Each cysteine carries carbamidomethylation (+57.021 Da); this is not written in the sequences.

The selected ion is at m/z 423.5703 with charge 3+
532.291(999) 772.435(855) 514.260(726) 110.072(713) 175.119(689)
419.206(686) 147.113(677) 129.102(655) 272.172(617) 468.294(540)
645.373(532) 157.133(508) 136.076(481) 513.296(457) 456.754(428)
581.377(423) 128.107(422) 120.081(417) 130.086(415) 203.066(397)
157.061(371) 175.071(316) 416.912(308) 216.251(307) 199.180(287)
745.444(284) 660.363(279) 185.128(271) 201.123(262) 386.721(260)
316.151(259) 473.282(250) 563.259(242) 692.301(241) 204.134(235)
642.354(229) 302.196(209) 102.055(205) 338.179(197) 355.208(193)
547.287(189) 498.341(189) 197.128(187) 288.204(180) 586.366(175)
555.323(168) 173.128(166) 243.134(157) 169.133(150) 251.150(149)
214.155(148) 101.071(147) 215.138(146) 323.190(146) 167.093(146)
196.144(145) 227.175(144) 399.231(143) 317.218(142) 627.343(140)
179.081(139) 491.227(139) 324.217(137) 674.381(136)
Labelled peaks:
147.113 y1
468.294 y4
555.323 y5
642.354 y6
399.231 b3
514.260 b4
627.343 b5
129.102 y1-H2O
130.086 y1-NH3
201.123 y2-NH3
272.172 a2
316.151 int TVD
338.179 int SHL
110.072 immonium H
Proposed peptides: {"[+42.0106]-RTVDLSSHLAK": "medium, 65%", "anything else": "very low, 35%"}
Neutral mass: 1267.689 Da

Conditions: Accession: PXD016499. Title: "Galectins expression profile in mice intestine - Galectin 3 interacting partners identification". The specimen is from Mus musculus. Sample conditions: strain: C57BL/6; material: jejunum enterocytes. Digestion protease: trypsin. Fragmentation by HCD.